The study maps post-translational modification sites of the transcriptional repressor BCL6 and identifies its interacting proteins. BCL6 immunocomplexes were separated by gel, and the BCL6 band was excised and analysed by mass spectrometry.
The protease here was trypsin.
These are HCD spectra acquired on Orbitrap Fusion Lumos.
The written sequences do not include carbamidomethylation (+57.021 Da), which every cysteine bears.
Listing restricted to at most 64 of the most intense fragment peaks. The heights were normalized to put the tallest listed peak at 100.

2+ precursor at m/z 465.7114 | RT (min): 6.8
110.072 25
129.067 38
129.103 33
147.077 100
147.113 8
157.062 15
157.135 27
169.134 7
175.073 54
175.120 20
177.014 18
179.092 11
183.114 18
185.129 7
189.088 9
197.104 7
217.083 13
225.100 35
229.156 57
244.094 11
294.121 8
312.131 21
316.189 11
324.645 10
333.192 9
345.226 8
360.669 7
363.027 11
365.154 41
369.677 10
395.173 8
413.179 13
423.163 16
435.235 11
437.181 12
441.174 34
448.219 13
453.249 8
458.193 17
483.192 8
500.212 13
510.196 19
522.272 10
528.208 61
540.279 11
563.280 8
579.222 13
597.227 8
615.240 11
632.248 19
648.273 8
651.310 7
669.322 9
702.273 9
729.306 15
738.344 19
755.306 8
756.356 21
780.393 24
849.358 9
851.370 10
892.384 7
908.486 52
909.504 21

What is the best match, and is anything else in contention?
SSSESHSPL - very strong

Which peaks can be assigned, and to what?
147.077 = a2; 229.156 = y2; 175.073 = b2; 441.174 = int. SESH; 110.072 = imm H; 756.356 = y7; 312.131 = int. SHS; 738.344 = y7-H2O; 157.062 = b2-H2O; 540.279 = y5; 615.240 = b6; 244.094 = b3-H2O; 316.189 = y3; 435.235 = y4-H2O; 522.272 = y5-H2O; 369.677 = y7-H2O^2; 702.273 = b7; 669.322 = y6; 453.249 = y4; 294.121 = int. SHS-H2O; 597.227 = b6-H2O; 651.310 = y6-H2O

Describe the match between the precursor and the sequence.
By calculation the m/z is 465.7118, which means an error of -0.9 ppm.

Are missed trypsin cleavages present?
No, none.

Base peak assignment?
That's a2 at m/z 147.077, in other words the first 2 residues (SS), charge 1+, minus CO.